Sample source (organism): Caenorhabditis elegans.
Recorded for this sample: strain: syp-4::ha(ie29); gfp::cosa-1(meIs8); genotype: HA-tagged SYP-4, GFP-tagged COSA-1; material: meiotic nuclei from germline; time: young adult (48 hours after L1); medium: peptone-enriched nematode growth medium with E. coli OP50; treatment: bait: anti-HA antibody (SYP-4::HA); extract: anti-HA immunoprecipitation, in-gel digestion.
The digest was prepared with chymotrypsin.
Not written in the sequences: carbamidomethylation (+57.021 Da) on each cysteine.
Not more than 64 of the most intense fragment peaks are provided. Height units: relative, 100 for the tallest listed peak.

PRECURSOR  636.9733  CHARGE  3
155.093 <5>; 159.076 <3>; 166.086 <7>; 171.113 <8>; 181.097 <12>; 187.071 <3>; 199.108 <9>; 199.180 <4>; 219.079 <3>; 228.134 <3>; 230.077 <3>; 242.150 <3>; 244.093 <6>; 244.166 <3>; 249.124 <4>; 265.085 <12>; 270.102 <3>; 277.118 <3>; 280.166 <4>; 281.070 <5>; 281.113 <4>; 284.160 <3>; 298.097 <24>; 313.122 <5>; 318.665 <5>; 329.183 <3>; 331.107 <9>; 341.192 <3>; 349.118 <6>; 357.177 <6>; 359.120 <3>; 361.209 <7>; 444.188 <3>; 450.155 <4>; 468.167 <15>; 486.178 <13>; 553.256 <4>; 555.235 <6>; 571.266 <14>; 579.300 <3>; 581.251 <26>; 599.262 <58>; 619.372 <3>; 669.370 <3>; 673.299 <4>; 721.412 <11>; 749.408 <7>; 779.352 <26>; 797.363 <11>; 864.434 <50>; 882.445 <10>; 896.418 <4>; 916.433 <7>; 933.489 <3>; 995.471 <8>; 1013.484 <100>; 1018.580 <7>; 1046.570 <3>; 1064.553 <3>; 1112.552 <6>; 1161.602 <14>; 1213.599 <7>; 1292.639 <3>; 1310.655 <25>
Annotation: y2 +DM 265.09, y6 673.30, y8 +SR 916.43, y9 +P 1013.48, y10 +V 1112.55, y11 +T 1213.60, y12 +P 1310.66, b2 +HC 298.10, b4 +ST 486.18, b5 +I 599.26, b7 +PT 797.36, y9-H2O 995.47, y12-H2O 1292.64, b4-H2O 468.17, b5-H2O 581.25, b7-H2O 779.35, a2 270.10, a5 571.27, int. TG 159.08, int. GI 171.11, int. PT-H2O 181.10, int. PT 199.11, int. VPS 284.16, int. CST-H2O 331.11, int. PSR 341.19, int. CST 349.12, int. PSRHT 579.30
Peptide matches:
1. HCSTIPTVPSRHTGIDM (99%)
Chemical formula: C79H129N25O26S2
Error: -0.1 ppm
Cleavages seen: 9 of 16
Protein: Isocitrate dehydrogenase [NAD] subunit, mitochondrial (idhg-1, Q20049)
Protein positions: 144-160
Species: Caenorhabditis elegans
Precursor neutral mass: 1907.898 Da
Specificity: one end was not made by the enzyme